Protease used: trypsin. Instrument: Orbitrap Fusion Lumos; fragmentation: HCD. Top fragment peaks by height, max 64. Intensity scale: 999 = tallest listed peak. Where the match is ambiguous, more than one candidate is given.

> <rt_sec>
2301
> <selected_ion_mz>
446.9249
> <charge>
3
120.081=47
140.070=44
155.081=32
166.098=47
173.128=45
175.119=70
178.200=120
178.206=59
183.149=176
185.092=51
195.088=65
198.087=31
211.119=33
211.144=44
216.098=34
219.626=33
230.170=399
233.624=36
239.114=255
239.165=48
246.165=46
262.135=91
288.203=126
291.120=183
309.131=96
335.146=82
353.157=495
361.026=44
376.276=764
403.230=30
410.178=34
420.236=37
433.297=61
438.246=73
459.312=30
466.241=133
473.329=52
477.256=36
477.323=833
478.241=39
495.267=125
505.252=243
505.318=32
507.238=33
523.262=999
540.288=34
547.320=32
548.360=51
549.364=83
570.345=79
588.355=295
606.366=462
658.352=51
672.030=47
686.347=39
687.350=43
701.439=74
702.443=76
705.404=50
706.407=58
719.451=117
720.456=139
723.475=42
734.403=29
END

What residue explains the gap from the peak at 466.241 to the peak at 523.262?
The peaks are 57.021 apart, matching glycine (G) with residue mass 57.021.

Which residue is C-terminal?
That is lysine (K).

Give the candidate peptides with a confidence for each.
HTNLGPLETK[+229.1629] (confidence 0.99)

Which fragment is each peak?
523.262 b5, 477.323 y2, 376.276 y1, 353.157 b3, 606.366 y3, 230.170 tag ion, 588.355 y3-H2O, 239.114 b2, 505.252 b5-H2O, 183.149 internal PL-CO, 466.241 b4, 495.267 a5, 719.451 y4, 262.135 b5++, 335.146 b3-H2O, 701.439 y4-H2O, 438.246 a4, 239.165 y2++, 211.144 internal PL, 233.624 b4++, 216.098 internal TN, 211.119 a2, 155.081 internal GP, 198.087 internal TN-H2O, 459.312 y2-H2O

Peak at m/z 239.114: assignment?
What appears at m/z 239.114 is b2, namely the first 2 residues (HT), charge 1+.

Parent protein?
Complement component C8 alpha chain (C8a, Q8K182), residues 470 to 479.

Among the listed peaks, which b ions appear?
b2, b3, b4 and b5.